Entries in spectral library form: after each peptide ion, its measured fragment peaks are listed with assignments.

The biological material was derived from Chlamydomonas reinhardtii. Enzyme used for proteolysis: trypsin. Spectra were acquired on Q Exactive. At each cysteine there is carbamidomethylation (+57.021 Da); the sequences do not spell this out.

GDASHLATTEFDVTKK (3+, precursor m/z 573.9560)
(120.081,100.0) Imm-F,
(127.050,25.9),
(129.095,6.1),
(129.102,73.8) y1-H2O,
(130.085,15.4) y1-NH3,
(145.061,12.9) a2,
(147.113,14.9) y1,
(149.023,19.9),
(150.807,5.6),
(173.055,24.1) b2,
(177.620,6.5),
(185.092,9.4) internal TT-H2O,
(203.102,14.9) internal TT,
(210.668,6.8),
(212.139,6.5) internal TK-H2O,
(225.098,11.4) internal SH,
(230.150,33.6) internal TK,
(231.095,7.8) internal TE,
(245.525,6.9),
(251.148,7.4) internal HL,
(257.197,6.8) y2-H2O,
(259.108,8.5),
(263.101,9.0) internal FD,
(275.207,18.1) y2,
(296.135,13.2) internal ASH,
(316.145,7.5),
(324.148,7.3),
(372.624,5.9),
(376.256,31.4) y3,
(393.279,6.2),
(409.219,11.1) internal ASHL,
(468.180,7.1) b5,
(475.323,26.1) y4,
(544.129,6.3),
(581.268,21.0) b6,
(582.262,7.4),
(590.351,34.9) y5,
(617.586,7.0),
(652.304,24.4) b7,
(735.340,20.1) b8-H2O,
(737.417,42.2) y6,
(753.341,9.0),
(818.384,10.5),
(866.460,21.0) y7,
(983.450,9.0) b10,
(1006.618,7.6),
(1062.023,7.0),
(1068.555,10.2) y9
Est. probability: 0.99

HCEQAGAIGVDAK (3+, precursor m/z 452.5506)
(101.071,11.3) Imm-Q,
(104.053,54.7),
(110.071,24.4) Imm-H,
(129.066,6.4) internal AG,
(129.102,26.7) y1-H2O,
(130.086,12.4) y1-NH3,
(147.113,18.4) y1,
(149.075,31.1),
(157.097,7.1) internal GV,
(157.134,11.2),
(159.077,3.9),
(175.107,4.4),
(175.120,8.6),
(200.103,4.2) internal QA,
(200.140,5.7) y2-H2O,
(218.150,50.3) y2,
(222.019,3.6),
(239.161,4.0),
(242.150,3.8) internal GAI,
(243.080,12.3),
(260.106,37.5),
(264.104,3.9),
(269.096,4.6) b4-H2O^2+,
(272.124,25.6) internal GVD,
(278.102,17.7) b4^2+,
(298.097,28.5) b2,
(301.679,8.1) y6^2+,
(313.621,17.8) b5^2+,
(315.167,8.0) y3-H2O,
(333.177,25.7) y3,
(342.133,5.7) b6^2+,
(343.160,7.4) internal GVDA,
(373.190,5.9),
(374.213,5.0),
(378.211,7.5),
(385.209,6.3) internal IGVD,
(402.243,3.8),
(409.128,5.5) b3-H2O,
(418.140,4.4) internal CEQ,
(426.153,4.0),
(427.138,8.9) b3,
(432.243,6.3) y4,
(444.165,27.1),
(444.223,5.3),
(461.246,16.6),
(489.267,100.0) y5,
(503.290,4.4),
(532.284,37.7),
(555.199,37.5) b4,
(602.351,28.9) y6,
(626.239,4.7) b5,
(645.369,64.4),
(646.364,4.2),
(666.226,6.5) b6-NH3,
(673.390,10.5) y7,
(683.256,35.8) b6,
(703.409,13.0),
(726.295,7.0) a7,
(730.407,15.5) y8,
(736.283,3.8) b7-H2O,
(737.267,8.2) b7-NH3,
(754.294,37.3) b7,
(756.401,11.1),
(773.426,5.3)
Est. probability: 0.99